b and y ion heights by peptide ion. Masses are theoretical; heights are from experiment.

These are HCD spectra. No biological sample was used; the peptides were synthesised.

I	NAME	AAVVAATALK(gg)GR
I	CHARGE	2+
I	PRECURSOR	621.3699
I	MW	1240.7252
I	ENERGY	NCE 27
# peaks
1099.658,3 y10
1010.599,2 b10
1000.590,38 y9
901.521,100 y8
830.484,73 y7
768.461,3 b9
759.447,58 y6
658.399,31 y5
655.377,4 b8
587.362,29 y4
585.851,1 y11(2+)
584.340,6 b7
550.333,5 y10(2+)
500.799,12 y9(2+)
483.293,11 b6
474.278,15 y3
451.264,4 y8(2+)
415.746,2 y7(2+)
412.255,20 b5
380.227,2 y6(2+)
341.218,25 b4
242.150,56 b3
232.140,15 y2
175.119,2 y1
143.081,6 b2
END

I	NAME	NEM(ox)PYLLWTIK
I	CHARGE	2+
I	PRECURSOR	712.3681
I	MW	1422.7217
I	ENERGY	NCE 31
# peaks
1180.643,11 y9
1033.608,100 y8
936.555,15 y7
773.492,18 y6
660.408,17 y5
590.825,8 y9(2+)
547.324,29 y4
517.308,17 y8(2+)
391.128,31 b3
361.245,15 y3
260.197,11 y2
244.093,45 b2
147.113,24 y1
END

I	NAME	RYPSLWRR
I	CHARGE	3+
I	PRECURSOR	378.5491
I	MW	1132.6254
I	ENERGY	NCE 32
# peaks
814.468,5 y6
803.420,11 b6
717.415,4 y5
630.383,7 y4
617.341,24 b5
517.299,11 y3
504.257,77 b4
489.269,90 y7(2+)
480.264,9 b7(2+)
407.738,74 y6(2+)
359.211,12 y5(2+)
331.220,5 y2
320.172,100 b2
315.695,9 y4(2+)
259.153,7 y3(2+)
175.119,96 y1
END

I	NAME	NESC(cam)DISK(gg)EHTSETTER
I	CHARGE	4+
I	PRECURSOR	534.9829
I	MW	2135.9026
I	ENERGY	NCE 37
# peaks
1089.481,44 y9
960.438,57 y8
823.884,29 y13(2+)
823.379,71 y7
766.371,28 y12(2+)
722.332,66 y6
709.829,100 y11(2+)
666.313,33 y10(2+)
635.299,20 y5
606.182,8 b5
506.257,46 y4
480.723,19 y8(2+)
405.209,52 y3
304.162,24 y2
244.093,35 b2
175.119,39 y1
END

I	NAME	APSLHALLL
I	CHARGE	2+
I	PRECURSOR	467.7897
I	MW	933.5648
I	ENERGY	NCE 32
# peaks
863.535,7 y8
803.477,25 b8
766.482,16 y7
690.393,100 b7
679.450,2 y6
577.309,73 b6
566.366,9 y5
506.272,72 b5
432.271,25 y8(2+)
402.242,2 b8(2+)
369.213,3 b4
345.700,14 b7(2+)
289.158,20 b6(2+)
256.129,4 b3
253.640,25 b5(2+)
245.186,67 y2
169.097,18 b2
132.102,69 y1
END

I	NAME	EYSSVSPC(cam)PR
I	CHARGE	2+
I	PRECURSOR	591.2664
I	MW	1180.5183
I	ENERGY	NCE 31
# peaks
889.420,62 y8
802.388,25 y7
715.356,27 y6
616.287,100 y5
529.255,47 y4
432.202,2 y3
380.145,2 b3
308.647,3 y5(2+)
293.113,10 b2
272.172,6 y2
END